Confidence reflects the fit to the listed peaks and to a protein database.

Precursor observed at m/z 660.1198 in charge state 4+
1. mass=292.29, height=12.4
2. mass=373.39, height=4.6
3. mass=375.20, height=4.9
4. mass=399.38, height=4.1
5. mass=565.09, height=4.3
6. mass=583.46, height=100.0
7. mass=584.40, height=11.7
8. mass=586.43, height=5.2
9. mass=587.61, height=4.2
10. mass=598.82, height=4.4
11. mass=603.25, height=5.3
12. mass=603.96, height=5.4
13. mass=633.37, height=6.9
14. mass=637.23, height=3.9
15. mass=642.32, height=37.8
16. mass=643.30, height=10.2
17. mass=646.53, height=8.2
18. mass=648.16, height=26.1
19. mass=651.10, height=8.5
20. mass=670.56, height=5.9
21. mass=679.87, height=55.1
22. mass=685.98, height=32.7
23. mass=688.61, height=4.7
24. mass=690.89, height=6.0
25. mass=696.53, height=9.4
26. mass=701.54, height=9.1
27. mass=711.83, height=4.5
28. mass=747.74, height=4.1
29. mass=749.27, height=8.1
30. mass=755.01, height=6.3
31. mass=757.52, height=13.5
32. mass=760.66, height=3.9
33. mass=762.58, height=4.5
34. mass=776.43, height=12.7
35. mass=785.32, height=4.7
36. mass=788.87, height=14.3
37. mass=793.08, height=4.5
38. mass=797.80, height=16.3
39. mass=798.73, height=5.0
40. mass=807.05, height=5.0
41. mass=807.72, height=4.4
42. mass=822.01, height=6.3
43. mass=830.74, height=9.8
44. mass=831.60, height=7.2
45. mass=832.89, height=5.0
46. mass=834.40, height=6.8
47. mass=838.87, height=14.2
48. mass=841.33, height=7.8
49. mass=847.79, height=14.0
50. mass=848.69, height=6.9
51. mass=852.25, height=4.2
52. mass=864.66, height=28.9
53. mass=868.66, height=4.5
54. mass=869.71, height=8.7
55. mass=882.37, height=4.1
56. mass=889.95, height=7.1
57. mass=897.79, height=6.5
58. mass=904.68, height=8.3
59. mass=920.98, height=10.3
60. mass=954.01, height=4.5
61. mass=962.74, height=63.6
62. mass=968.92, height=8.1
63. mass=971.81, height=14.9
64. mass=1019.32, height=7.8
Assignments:
mz,ion
292.29,y5(2+)
373.39,y3
375.20,b3
583.46,y5
584.40,y5+i
651.10,y18(3+)
696.53,y6
757.52,b14(2+)
776.43,y14(2+)
797.80,y7 or b15-H2O(2+)
807.05,b15(2+)
864.66,b16(2+)
920.98,b17(2+)
962.74,b18-H2O(2+)
971.81,b18(2+)
Call: C[Carbamidomethyl]DVIAEGIVEAVKEVDLTLPLVVR 90%
Formula: C117H201N29O37S
Monoisotopic mass: 2636.4459 Da
Mass error: +1.6 ppm
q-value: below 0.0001
From protein: Succinate--CoA ligase [ADP-forming] subunit beta (sucC, A6QGE5)
Organism: Staphylococcus aureus
Precursor neutral mass: 2636.450 Da
Order not shown by the fragments: C1-V3, I4-E6, G7-E10, A11-E14, P20-L21, V22-R24

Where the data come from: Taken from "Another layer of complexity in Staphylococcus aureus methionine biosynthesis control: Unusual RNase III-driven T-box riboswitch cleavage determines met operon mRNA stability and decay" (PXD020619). Taxon: Staphylococcus aureus subsp. aureus str. Newman. Cleavage enzyme: trypsin. For these spectra the fragmentation method was CID. Low-resolution MS/MS; allow 0.5 m/z on fragment masses.